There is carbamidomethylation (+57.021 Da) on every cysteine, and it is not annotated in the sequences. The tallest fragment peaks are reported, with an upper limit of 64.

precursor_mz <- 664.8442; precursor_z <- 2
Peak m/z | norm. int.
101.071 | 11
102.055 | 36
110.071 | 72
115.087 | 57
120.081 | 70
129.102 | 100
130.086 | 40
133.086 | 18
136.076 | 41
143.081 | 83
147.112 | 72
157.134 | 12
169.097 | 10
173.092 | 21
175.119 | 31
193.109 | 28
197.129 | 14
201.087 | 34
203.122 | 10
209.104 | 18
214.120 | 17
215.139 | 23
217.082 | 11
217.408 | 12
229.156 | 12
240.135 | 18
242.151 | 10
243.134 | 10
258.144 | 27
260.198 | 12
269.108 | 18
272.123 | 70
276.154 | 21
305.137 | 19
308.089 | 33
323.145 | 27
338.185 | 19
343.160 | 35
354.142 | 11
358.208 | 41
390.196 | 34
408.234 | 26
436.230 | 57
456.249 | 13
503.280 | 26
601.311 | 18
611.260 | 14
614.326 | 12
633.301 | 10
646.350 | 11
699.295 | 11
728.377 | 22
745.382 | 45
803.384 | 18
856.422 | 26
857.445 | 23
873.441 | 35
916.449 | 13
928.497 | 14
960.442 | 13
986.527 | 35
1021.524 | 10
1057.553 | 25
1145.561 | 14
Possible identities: {"AAEALQNQLNEK": "firm, 99%"}
Mods: none | Molecular formula: C55H93N17O21 | Calculated monoisotopic mass: 1327.6732 Da | Error: +0.5 ppm | Share of listed intensity explained: 44% | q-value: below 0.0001 | Taxon: Danio rerio | Measured neutral mass: 1327.674 Da | Residues the ladder does not order: N7-Q8
Assigned peaks:
y1+	147.112
y2+	276.154
y3+	390.196
y4+	503.280
y6+	745.382
y7+	873.441
y8+	986.527
y9+	1057.553
b2+	143.081
b3+	272.123
b4+	343.160
b5+	456.249
y1-H2O+	129.102
y1-NH3+	130.086
y2-H2O+	258.144
a2+	115.087
immonium Q	101.071
immonium E	102.055

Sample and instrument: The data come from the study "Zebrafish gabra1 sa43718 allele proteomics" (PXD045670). The sample analysed here came from Danio rerio. Sample conditions: material: whole brain homogenate. Enzyme: trypsin. The spectra were recorded on Q Exactive.